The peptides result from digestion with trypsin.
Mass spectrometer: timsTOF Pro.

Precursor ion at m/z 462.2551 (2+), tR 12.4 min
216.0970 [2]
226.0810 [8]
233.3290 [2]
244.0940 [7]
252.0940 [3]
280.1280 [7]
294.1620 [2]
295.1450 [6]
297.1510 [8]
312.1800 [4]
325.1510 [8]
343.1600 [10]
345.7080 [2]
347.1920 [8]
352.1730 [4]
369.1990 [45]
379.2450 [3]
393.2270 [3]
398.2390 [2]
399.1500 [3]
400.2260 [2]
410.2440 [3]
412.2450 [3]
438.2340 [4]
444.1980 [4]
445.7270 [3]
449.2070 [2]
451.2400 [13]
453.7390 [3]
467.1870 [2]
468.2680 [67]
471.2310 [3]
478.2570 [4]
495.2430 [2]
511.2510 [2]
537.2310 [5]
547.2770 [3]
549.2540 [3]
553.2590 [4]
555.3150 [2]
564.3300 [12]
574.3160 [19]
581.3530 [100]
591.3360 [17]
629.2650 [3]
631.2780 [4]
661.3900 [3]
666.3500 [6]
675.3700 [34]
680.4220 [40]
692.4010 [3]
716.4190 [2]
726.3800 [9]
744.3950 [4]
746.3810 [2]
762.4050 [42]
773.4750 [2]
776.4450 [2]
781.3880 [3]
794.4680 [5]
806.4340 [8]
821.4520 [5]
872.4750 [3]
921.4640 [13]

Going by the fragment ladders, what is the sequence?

From precursor m/z 462.2551 and charge 2+, the neutral mass comes to 922.496 Da.

y series, read from the C-terminus, starting from water plus a proton (19.018):
y2 312.1800: +293.1622 = possibly H + R (order not shown)
y3 369.1990: +57.0190 = G
y4 468.2680: +99.0690 = V
y5 581.3530: +113.0850 = L/I
y6 680.4220: +99.0690 = V
y7 794.4680: +114.0460 = N
End of the y ladder to MH+: 129.03 = E

b series, N-terminal end first, starting from the mass of a proton (1.007):
b2 244.0940: +243.0867 = possibly D + Q, or E + N, or G + W (order not shown)
b3 343.1600: +99.0660 = V
b5 555.3150: +212.1550 = possibly L/I + V (order not shown)
Difference between MH+ less water and the last b ion: 350.18 = an unresolved gap

From these steps alone: ENVLVG[293.1622]. Mass does not tell L from I, so L stands for either.

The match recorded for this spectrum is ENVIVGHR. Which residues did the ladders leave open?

293.1622 = HR (calculated 293.160)
Total: 922.498 Da calculated, 922.496 Da from the precursor.

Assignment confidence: firm, 99%
Fragment assignments: 312.18 y2; 369.20 y3; 468.27 y4; 581.35 y5; 680.42 y6; 794.47 y7; 244.09 b2; 343.16 b3; 555.32 b5; 352.17 y3-NH3; 451.24 y4-NH3; 564.33 y5-NH3; 226.08 b2-H2O; 325.15 b3-H2O; 438.23 b4-H2O; 216.10 a2; 453.74 precursor-NH3(2+)